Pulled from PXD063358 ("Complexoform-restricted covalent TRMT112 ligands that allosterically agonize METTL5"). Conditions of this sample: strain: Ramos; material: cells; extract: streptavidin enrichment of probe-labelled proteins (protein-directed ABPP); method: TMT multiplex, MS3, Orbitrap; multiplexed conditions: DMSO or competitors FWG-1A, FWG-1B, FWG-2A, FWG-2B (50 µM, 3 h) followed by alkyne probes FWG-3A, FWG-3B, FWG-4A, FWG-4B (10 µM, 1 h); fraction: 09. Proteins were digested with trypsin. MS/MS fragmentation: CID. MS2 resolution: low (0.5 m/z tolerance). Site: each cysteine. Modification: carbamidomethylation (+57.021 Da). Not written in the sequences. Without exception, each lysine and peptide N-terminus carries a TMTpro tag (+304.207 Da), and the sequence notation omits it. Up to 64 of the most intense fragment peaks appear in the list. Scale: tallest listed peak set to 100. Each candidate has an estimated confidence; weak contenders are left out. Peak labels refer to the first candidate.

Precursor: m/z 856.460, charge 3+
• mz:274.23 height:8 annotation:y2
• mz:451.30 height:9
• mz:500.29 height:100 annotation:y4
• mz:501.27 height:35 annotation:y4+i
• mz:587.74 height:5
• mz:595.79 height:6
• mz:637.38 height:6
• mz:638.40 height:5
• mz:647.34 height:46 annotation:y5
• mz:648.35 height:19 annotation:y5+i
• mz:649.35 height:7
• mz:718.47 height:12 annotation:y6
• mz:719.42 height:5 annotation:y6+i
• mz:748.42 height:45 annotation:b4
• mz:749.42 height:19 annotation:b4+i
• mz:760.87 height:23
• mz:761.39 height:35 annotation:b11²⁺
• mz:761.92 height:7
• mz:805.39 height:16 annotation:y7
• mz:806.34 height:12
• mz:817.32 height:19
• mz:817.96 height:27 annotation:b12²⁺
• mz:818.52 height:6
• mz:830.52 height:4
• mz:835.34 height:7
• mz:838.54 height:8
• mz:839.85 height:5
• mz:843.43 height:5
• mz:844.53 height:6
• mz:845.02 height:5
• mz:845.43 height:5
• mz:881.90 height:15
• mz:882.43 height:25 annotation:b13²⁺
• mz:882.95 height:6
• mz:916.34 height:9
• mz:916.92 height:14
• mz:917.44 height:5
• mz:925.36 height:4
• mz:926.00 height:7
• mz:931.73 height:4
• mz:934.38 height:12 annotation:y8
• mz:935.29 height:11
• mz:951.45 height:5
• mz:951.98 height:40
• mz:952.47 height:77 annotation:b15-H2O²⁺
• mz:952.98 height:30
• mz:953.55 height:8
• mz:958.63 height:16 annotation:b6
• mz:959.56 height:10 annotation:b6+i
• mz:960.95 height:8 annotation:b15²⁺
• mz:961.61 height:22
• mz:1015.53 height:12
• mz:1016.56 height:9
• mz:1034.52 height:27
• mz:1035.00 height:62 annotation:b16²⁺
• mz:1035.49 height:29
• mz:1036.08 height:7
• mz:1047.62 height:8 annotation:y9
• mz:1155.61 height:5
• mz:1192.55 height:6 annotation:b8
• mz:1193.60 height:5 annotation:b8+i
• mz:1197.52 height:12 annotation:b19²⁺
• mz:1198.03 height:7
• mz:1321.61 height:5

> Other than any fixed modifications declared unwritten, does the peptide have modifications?
None.

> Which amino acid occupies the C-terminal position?
R (arginine).

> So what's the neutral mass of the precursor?
Neutral mass = 3 × (m/z − 1.00728) = 2566.358 Da.

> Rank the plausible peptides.
ETNVPISFSQLLESAFPEVR - 0.99

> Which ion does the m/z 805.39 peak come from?
Assignment for m/z 805.39: y7, i.e. the last 7 residues (SAFPEVR), charge 1+.

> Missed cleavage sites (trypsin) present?
None.